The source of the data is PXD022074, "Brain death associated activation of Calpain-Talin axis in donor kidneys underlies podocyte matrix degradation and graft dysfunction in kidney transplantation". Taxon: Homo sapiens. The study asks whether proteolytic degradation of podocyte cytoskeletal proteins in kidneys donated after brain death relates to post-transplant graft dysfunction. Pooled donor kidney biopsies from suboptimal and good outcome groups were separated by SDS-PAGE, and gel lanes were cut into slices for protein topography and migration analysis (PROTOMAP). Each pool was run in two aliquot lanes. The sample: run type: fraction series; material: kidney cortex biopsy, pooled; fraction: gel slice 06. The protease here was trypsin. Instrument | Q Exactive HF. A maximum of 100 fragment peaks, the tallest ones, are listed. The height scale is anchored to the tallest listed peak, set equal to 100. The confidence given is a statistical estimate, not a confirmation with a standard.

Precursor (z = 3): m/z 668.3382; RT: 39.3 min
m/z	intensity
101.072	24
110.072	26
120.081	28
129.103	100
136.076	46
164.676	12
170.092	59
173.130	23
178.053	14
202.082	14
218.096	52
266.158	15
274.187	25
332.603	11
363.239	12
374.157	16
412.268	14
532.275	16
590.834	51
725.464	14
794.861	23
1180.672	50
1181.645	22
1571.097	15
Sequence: NMQFSNTPDSGVSLLHKK
Match probability: 0.60
Fragment assignments: imm(Q) at 101.072, imm(H) at 110.072, imm(F) at 120.081, y1-H2O at 129.103, a2 at 218.096, y6 2+ at 363.239, b3 at 374.157, y3 at 412.268, y11 2+ at 590.834, y6 at 725.464, y11 at 1180.672